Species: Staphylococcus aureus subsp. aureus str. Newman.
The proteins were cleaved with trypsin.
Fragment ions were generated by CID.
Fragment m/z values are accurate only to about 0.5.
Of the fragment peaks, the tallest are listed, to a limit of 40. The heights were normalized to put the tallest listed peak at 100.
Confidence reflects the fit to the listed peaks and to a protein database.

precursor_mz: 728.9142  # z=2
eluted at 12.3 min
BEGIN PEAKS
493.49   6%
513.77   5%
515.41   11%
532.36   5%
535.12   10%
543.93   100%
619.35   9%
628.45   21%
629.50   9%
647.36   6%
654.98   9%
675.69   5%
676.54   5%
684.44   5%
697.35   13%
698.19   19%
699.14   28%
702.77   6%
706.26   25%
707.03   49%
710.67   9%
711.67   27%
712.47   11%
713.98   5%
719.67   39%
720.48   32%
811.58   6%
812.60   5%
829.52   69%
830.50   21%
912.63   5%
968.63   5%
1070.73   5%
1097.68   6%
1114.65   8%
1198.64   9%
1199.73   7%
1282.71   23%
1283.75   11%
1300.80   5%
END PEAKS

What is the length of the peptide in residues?
12 residues in total.

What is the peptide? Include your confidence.
IQETRPLSATK(cam)R
Assignment confidence: probable, 90%

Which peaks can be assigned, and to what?
y(8)(2+) = 493.49; y(4)-NH3 = 515.41; y(4) = 532.36; y(9)(2+) = 543.93; y(5) = 619.35; b(5) = 628.45; b(5) isotope = 629.50; precursor-H2O(2+) = 719.67; y(7)-H2O = 811.58; y(7) = 829.52; y(7) isotope = 830.50; b(10) = 1097.68; y(10)-NH3 = 1198.64; y(10)-NH3 isotope = 1199.73; b(11) = 1282.71; b(11) isotope = 1283.75

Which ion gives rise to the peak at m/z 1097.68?
What appears at m/z 1097.68 is b(10), namely the first 10 residues (IQETRPLSAT), charge 1+.

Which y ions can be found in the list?
y4, y5, y7, y8 and y9.